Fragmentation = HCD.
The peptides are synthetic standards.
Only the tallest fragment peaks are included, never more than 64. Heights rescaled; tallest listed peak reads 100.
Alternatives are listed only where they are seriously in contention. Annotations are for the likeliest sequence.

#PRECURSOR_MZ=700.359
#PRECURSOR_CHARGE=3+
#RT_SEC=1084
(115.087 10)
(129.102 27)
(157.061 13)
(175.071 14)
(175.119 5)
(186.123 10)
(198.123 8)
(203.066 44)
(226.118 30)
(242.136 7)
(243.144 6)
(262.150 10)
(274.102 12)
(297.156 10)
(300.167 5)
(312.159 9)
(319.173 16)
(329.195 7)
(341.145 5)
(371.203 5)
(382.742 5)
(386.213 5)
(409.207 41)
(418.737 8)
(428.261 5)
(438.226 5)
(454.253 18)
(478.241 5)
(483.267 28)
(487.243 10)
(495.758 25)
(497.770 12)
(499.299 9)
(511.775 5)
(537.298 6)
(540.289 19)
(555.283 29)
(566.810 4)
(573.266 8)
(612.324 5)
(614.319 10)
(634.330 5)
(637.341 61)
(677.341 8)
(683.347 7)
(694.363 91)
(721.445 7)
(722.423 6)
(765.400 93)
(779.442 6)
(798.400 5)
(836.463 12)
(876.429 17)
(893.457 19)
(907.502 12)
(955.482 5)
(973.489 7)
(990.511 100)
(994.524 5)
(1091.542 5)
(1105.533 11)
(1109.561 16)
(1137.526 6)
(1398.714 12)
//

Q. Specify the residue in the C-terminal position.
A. Arginine, R.

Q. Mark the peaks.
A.
m/z 175.119: y1 +R
m/z 329.195: y3 +PG
m/z 386.213: y4 +G
m/z 483.267: y5 +P
m/z 242.136: y5++
m/z 540.289: y6 +G
m/z 637.341: y7 +P
m/z 319.173: y7++
m/z 694.363: y8 +G
m/z 765.400: y9 +A
m/z 893.457: y10 +Q
m/z 990.511: y11 +P
m/z 495.758: y11++
m/z 1105.533: y12 +D
m/z 1398.714: y15 +PPV
m/z 203.066: b2 +SD
m/z 274.102: b3 +A
m/z 573.266: b7
m/z 994.524: b11
m/z 497.770: b11++
m/z 1109.561: b12 +D
m/z 555.283: b12++
m/z 677.341: y8-NH3
m/z 876.429: y10-NH3
m/z 973.489: y11-NH3
m/z 487.243: y11-NH3++
m/z 683.347: b8-H2O
m/z 1091.542: b12-H2O
m/z 175.071: a2
m/z 186.123: GK internal
m/z 198.123: PQ-CO internal
m/z 226.118: PQ internal
m/z 243.144: GGK internal
m/z 297.156: PQA internal
m/z 300.167: GGGK internal
m/z 341.145: DPQ internal
m/z 409.207: PPVD internal

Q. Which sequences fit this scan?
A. {"SDAGGGKKPPVDPQAGPGPGPGR": "very high"}